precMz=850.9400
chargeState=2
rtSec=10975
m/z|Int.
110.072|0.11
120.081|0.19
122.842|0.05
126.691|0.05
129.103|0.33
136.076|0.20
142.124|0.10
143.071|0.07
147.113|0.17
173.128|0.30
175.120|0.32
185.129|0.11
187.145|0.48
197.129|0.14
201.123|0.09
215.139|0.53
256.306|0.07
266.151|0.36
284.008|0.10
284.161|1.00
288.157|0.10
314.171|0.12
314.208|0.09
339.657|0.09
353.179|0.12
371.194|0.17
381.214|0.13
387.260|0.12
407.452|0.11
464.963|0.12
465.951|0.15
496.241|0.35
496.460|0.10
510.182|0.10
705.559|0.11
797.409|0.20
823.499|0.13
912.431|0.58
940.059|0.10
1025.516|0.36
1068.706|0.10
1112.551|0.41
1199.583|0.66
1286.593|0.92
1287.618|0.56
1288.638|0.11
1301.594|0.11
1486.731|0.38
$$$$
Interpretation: ITSLSSSLDTSLDFSK
Chance of being right: 90%
Modifications: none; Formula: C73H121N17O29; Precursor mass error: +8.1 ppm; Explained intensity: 56%; Backbone bonds with an ion: 9 of 15; Protein match: UV radiation resistance-associated gene protein (UVRAG, Q9P2Y5); Residues: 544-559; Taxon: Homo sapiens; Order taken from the database: I1-T2, S3-S5, T10-L12, F14-S15
Fragment matches: 284.161 (b3-H2O), 1199.583 (y11), 912.431 (y8), 215.139 (b2), 187.145 (a2), 1112.551 (y10), 1486.731 (y14), 1025.516 (y9), 496.241 (y4), 129.103 (y1-H2O), 173.128 (int SL-CO), 797.409 (y7), 120.081 (Imm-F), 147.113 (y1), 197.129 (b2-H2O), 381.214 (y3), 288.157 (int SLS), 201.123 (int SL)

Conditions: Derived from Homo sapiens. Experimental condition: strain: HEK293T; material: cells; method: Q Exactive, data-dependent MS/MS. Proteolysis: trypsin. The technique used to fragment the peptides was HCD.